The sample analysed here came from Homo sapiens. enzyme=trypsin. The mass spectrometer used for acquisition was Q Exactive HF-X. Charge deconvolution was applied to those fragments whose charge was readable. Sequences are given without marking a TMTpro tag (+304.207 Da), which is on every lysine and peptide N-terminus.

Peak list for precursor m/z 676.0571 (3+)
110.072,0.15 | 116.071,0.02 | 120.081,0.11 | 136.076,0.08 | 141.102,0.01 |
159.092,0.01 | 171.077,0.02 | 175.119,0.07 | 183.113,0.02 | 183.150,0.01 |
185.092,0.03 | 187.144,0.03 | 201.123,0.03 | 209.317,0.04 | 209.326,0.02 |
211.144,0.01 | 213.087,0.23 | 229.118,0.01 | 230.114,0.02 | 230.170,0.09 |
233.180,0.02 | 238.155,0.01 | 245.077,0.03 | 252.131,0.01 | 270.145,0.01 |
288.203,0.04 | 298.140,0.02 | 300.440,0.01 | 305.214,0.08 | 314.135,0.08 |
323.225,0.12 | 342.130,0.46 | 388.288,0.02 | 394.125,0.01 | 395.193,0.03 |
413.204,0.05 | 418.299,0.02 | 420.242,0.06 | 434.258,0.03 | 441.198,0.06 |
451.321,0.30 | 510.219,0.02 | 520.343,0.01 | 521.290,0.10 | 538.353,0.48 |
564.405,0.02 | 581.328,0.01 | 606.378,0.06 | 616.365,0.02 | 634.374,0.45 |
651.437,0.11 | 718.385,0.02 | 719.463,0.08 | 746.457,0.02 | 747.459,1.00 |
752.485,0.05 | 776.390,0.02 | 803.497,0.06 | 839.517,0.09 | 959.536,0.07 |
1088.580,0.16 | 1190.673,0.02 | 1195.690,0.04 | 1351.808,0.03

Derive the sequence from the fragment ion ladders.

The neutral mass calculated from the precursor m/z 676.0571 and charge 3+ is 2025.149 Da.

y series, read from the C-terminus, beginning at water plus a proton (19.018):
y1 451.321: +432.303 = K(+304.21)
y2 538.353: +87.032 = S
y3 651.437: +113.084 = L/I
y4 752.485: +101.048 = T
y5 839.517: +87.032 = S
From the last y ion to the intact peptide (MH+): 1186.64 = a gap that this step does not resolve

Series: b; read from: N-terminus; start: a proton (1.007):
b1 420.242: +419.235 = D with the terminal +304.21
b2 521.290: +101.048 = T
b3 634.374: +113.084 = L/I
b4 747.459: +113.085 = L/I
b6 959.536: +212.077 = perhaps D + P (order unknown)
b7 1088.580: +129.044 = E

From b 1088.580, y 839.517 and the neutral mass: 99.07 = V

What the steps support is DTLL<212.077>EVSTLSK; they leave the rest open. Mass does not tell L from I, so L stands for either.

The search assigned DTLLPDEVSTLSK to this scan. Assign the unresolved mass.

212.077 Da is PD, whose residues add up to 212.080.
Calculated mass 2025.149 Da; observed 2025.149 Da.

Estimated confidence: 0.99
Annotated peaks: 183.113 internal LS-H2O, 183.150 internal LP-CO, 185.092 internal PD-CO, 201.123 internal LS, 211.144 internal LP, 213.087 internal PD, 229.118 internal EV, 245.077 internal DE, 305.214 intact tag, 342.130 internal PDE, 420.242 b1, 441.198 internal PDEV, 451.321 y1, 520.343 y2-H2O, 521.290 b2, 538.353 y2, 606.378 a3, 616.365 b3-H2O, 634.374 b3, 651.437 y3, 719.463 a4, 747.459 b4, 752.485 y4, 839.517 y5, 959.536 b6, 1088.580 b7